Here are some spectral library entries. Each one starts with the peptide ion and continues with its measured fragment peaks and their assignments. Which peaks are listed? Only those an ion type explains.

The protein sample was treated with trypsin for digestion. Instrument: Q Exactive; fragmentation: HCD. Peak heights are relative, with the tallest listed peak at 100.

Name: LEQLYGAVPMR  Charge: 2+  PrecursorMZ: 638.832
101.071	18	immonium Q
102.055	4	immonium E
136.075	13	immonium Y
175.118	20	y1
215.138	100	a2
243.132	6	b2
371.191	9	b3
403.212	7	y3
630.339	12	y6
793.400	14	y7
906.496	5	y8
1034.545	4	y9
Probability correct: 0.90

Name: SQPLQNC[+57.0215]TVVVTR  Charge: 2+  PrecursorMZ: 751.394
175.118	8	y1
183.149	10	internal-PL-CO
199.071	4	b2-NH3
211.143	7	internal-PL
216.097	23	b2
276.165	7	y2
313.149	2	b3
339.201	11	internal-QPL
375.234	8	y3
453.244	3	internal-PLQN
474.301	8	y4
529.773	3	y9-H2O^2+
538.778	5	y9^2+
573.372	3	y5
595.322	3	y10^2+
635.336	8	y11-NH3^2+
643.845	100	y11^2+
674.417	4	y6
698.865	2	y12-H2O^2+
834.448	8	y7
948.490	20	y8
1059.525	3	y9-NH3
1076.546	19	y9
1189.626	4	y10
1286.684	33	y11
Probability correct: 0.99

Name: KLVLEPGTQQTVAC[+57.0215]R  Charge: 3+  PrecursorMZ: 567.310
143.117	28	internal-VA-CO
155.081	21	internal-PG
171.112	31	internal-VA
175.118	41	y1
358.677	19	y6-H2O^2+
406.184	74	y3
454.339	23	b4
505.254	64	y4
550.274	23	y10-H2O^2+
550.761	18	y10-NH3^2+
551.261	19	y10-NH3^2+ isotope
559.272	30	y10^2+
583.379	68	b5
606.299	100	y5
717.337	20	y6-NH3
734.357	81	y6
737.456	22	b7
838.506	19	b8
Probability correct: 0.99